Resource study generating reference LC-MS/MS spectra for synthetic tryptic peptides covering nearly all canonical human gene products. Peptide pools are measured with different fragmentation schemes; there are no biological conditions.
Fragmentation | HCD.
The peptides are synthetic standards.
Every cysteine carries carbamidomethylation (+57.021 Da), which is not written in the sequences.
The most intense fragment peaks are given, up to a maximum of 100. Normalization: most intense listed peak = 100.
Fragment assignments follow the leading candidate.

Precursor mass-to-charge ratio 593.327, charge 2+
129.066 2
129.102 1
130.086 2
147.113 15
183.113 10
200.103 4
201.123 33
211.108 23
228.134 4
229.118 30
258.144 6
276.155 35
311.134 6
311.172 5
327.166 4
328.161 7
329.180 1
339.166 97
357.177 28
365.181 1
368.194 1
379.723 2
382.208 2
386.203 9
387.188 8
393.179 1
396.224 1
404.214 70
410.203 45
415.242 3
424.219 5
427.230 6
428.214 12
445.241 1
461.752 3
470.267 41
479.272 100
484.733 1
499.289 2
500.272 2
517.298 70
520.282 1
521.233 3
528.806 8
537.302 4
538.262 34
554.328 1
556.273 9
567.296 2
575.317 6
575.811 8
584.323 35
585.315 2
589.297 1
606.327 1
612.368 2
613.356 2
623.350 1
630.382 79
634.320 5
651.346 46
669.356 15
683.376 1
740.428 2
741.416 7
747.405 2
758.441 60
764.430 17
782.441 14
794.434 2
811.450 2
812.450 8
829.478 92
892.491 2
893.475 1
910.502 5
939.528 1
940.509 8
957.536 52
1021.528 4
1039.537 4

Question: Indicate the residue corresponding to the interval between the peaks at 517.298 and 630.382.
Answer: It works out to 113.084, which fits leucine or isoleucine (L/I) (residue mass 113.084).

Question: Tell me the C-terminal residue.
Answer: Lysine (K)

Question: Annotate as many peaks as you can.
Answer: {"147.11": "y1 +K", "276.16": "y2 +E", "404.21": "y3 +Q", "517.30": "y4 +L", "630.38": "y5 +L", "758.44": "y6 +Q", "379.72": "y6^2", "829.48": "y7 +A", "415.24": "y7^2", "957.54": "y8 +Q", "479.27": "y8^2", "528.81": "y9^2 +V", "229.12": "b2 +EV", "357.18": "b3 +Q", "428.21": "b4 +A", "556.27": "b5 +Q", "669.36": "b6 +L", "782.44": "b7 +L", "910.50": "b8 +Q", "1039.54": "b9 +E", "129.10": "y1-H2O", "130.09": "y1-NH3", "258.14": "y2-H2O", "386.20": "y3-H2O", "387.19": "y3-NH3", "499.29": "y4-H2O", "500.27": "y4-NH3", "612.37": "y5-H2O", "613.36": "y5-NH3", "740.43": "y6-H2O", "741.42": "y6-NH3", "812.45": "y7-NH3", "939.53": "y8-H2O", "940.51": "y8-NH3", "470.27": "y8-H2O^2", "211.11": "b2-H2O", "339.17": "b3-H2O", "410.20": "b4-H2O", "538.26": "b5-H2O", "651.35": "b6-H2O", "764.43": "b7-H2O", "892.49": "b8-H2O", "893.48": "b8-NH3", "1021.53": "b9-H2O", "201.12": "a2", "329.18": "a3", "584.32": "p-H2O^2", "200.10": "int. QA", "228.13": "int. VQ", "328.16": "int. QAQ", "427.23": "int. VQAQ"}

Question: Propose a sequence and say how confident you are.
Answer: EVQAQLLQEK, probability 0.99

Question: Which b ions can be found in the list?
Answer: b2, b3, b4, b5, b6, b7, b8 and b9.